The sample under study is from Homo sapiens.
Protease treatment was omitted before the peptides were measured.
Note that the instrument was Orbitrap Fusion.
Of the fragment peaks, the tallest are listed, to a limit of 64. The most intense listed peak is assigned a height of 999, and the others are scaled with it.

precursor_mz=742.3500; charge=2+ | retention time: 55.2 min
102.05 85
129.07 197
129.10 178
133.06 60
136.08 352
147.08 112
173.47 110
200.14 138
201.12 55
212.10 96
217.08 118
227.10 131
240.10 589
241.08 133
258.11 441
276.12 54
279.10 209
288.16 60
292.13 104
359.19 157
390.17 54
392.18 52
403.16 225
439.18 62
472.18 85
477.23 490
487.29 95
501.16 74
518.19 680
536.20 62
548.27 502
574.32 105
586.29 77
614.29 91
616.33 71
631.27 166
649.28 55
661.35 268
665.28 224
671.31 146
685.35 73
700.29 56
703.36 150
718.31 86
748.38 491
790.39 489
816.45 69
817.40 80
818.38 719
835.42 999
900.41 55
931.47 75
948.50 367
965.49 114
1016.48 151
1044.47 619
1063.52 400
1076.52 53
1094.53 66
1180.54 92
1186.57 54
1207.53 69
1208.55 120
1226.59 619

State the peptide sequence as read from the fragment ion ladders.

Neutral precursor mass: 1482.685 Da, from m/z 742.3500 at charge 2+.

y ions read from the C-terminal end; the starting point is water plus a proton (19.018):
y? 133.06: +114.04 = a gap consistent with N, or G + G
y? 477.23: +344.17 = a gap, not read here
y? 548.27: +71.04 = A
y? 661.35: +113.08 = L/I
y? 748.38: +87.03 = S
y? 835.42: +87.04 = S
y? 948.50: +113.08 = L/I
y? 1063.52: +115.02 = D
y? 1226.59: +163.07 = Y
Subtract the last y ion from the whole peptide (MH+): 257.10 = a mass that would fit A + W, or E + Q

From the N-terminus, the b series, with one proton (1.007) as its origin:
b2 258.11: +257.10 = a mass that would fit A + W, or E + Q
b4 536.20: +278.09 = a mass that would fit D + Y, or F + M, or M + M(+15.99)
b5 649.28: +113.08 = L/I

Putting the steps together: [257.10]YDLSSLA[344.17][114.04]. This is not a full sequence. L = Leu or Ile.

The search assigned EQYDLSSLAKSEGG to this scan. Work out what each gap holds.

257.10 Da is EQ, whose residues add up to 257.101.
344.17 Da is KSE, whose residues add up to 344.170.
114.04 Da is GG, whose residues add up to 114.043.
The peptide's calculated mass is 1482.684 Da.

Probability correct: 0.99
Peak assignments: 133.06 (y2); 477.23 (y5); 548.27 (y6); 661.35 (y7); 748.38 (y8); 835.42 (y9); 948.50 (y10); 1063.52 (y11); 1226.59 (y12); 258.11 (b2); 536.20 (b4); 649.28 (b5); 817.40 (y9-H2O); 931.47 (y10-NH3); 240.10 (b2-H2O); 241.08 (b2-NH3); 403.16 (b3-H2O); 518.19 (b4-H2O); 631.27 (b5-H2O); 718.31 (b6-H2O); 102.05 (a1); 200.14 (AK internal); 201.12 (LS internal); 217.08 (SE internal); 279.10 (YD internal); 288.16 (LSS internal); 292.13 (QY internal); 359.19 (SSLA internal); 392.18 (YDL internal); 136.08 (Imm-Y)